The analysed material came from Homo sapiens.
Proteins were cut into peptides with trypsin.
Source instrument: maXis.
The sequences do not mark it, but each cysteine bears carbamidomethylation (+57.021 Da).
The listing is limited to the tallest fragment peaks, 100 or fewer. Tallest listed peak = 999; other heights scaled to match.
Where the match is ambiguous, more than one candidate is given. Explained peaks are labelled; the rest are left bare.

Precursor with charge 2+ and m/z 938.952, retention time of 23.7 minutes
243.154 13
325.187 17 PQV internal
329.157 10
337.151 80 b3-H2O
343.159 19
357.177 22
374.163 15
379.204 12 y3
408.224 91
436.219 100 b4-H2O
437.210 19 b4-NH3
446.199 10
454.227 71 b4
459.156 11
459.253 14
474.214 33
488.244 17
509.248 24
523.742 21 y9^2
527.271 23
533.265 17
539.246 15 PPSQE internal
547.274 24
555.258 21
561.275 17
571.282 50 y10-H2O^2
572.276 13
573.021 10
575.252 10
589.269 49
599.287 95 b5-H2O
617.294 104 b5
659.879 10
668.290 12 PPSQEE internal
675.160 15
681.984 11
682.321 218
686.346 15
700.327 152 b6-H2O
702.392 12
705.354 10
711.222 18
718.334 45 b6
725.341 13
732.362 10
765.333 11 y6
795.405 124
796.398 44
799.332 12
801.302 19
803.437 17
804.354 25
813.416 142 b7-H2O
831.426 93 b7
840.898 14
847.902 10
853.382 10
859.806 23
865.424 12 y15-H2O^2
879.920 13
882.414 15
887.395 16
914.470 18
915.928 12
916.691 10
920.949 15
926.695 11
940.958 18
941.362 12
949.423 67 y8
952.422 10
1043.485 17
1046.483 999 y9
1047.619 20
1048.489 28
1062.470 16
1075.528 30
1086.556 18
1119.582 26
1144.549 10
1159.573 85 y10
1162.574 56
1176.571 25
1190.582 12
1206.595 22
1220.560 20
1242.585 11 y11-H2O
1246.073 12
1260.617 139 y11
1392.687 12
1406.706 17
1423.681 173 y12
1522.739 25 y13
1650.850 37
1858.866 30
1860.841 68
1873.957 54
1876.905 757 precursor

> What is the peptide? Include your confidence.
1. EPQVYTLPPSQEEMTK 0.99

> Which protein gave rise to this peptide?
Immunoglobulin heavy constant gamma 4 (IGHG4, P01861), residues 225 to 240.